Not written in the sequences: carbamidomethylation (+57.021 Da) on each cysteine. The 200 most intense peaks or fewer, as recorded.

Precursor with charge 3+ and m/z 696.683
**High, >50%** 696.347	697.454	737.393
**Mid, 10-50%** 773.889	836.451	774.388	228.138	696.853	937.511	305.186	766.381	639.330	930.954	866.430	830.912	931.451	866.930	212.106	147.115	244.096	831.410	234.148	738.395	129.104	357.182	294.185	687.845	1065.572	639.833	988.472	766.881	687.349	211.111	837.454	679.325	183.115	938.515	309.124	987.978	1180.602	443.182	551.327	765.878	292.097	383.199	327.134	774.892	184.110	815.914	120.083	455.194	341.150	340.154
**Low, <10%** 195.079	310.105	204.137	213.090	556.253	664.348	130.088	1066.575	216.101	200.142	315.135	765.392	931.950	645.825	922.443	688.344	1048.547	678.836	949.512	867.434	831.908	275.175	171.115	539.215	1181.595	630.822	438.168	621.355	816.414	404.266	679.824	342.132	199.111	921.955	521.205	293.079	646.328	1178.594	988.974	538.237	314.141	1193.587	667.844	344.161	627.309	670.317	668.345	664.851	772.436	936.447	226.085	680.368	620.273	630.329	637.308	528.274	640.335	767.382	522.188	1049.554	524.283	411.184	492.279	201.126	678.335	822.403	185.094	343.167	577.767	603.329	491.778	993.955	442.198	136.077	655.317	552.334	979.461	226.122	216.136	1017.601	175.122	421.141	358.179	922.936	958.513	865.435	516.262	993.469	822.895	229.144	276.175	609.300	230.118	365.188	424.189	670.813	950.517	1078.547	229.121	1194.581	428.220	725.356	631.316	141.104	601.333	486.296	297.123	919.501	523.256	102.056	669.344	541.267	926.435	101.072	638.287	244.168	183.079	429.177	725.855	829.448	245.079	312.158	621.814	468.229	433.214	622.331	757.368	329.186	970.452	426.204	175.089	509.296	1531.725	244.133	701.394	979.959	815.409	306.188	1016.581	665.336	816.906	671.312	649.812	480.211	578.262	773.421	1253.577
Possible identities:
1. LNEANPDELRAEDNNVFK, probability 0.99
Modified residues: none
Observed mass: 2087.027 Da
Order not shown by the fragments: L9-R10, E12-V16
Matched peaks: 147.115: y1; 294.185: y2; 433.214: y7++; 936.447: y8; 603.329: y10++; 667.844: y11++; 725.356: y12++; 773.889: y13++; 830.912: y14++; 866.430: y15++; 930.954: y16++; 987.978: y17++; 228.138: b2; 357.182: b3; 428.220: b4; 129.104: y1-H2O; 130.088: y1-NH3; 276.175: y2-H2O; 822.403: y14-NH3++; 921.955: y16-H2O++; 922.443: y16-NH3++; 211.111: b2-NH3; 340.154: b3-NH3; 200.142: a2; 329.186: a3; 297.123: int. NEA-H2O; 315.135: int. NEA; 342.132: int. PDE; 429.177: int. NEAN; 102.056: imm. E; 120.083: imm. F; 668.345: y11++ 13C; 725.855: y12++ 13C; 774.388: y13++ 13C; 774.892: y13++ 13C2; 831.410: y14++ 13C; 831.908: y14++ 13C2; 866.930: y15++ 13C; 867.434: y15++ 13C2; 922.936: y16-NH3++ 13C; 931.451: y16++ 13C; 931.950: y16++ 13C2; 988.472: y17++ 13C; 988.974: y17++ 13C2
Probably mixed in: NPDQTVGEFVASK [z=2] - 212.106: b2; 234.148: y2; 305.186: y3; 327.134: b3; 455.194: b4; 551.327: y5; 655.317: b6; 680.368: y6; 737.393: y7; 937.511: y9; 1065.572: y10; 1180.602: y11

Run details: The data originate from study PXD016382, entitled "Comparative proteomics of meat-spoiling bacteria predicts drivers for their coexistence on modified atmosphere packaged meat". Conditions of this sample: material: bacterial cells; medium: meat simulation medium; time: exponential growth phase. Enzyme: trypsin. The instrument in this experiment was Q Exactive HF-X; ions were fragmented by HCD.